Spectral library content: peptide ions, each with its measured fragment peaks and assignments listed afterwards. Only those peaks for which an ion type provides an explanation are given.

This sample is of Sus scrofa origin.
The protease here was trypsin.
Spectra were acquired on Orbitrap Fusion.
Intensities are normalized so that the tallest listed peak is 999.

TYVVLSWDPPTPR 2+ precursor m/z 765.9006
136.08:35 <imm Y>
171.15:73 <int. VV-CO>
175.12:14 <y1>
199.14:31 <int. VV>
237.12:231 <a2>
263.14:19 <int. YV>
265.12:254 <b2>
272.17:42 <y2>
300.19:14 <int. VLS>
312.23:13 <int. VVL>
346.18:15 <b3-H2O>
362.21:20 <int. YVV>
364.19:262 <b3>
435.26:19 <a4>
445.24:22 <b4-H2O>
463.26:95 <b4>
502.23:19 <int. LSWD>
550.29:35 <y5-NH3>
558.33:17 <b5-H2O>
567.32:999 <y5>
576.34:27 <b5>
645.36:12 <b6-H2O>
682.35:57 <y6>
868.43:63 <y7>
955.46:227 <y8>
1068.54:171 <y9>
1167.61:115 <y10>
1168.61:126 <y10 M+1>
1266.67:48 <y11>
Confidence in the match: 99%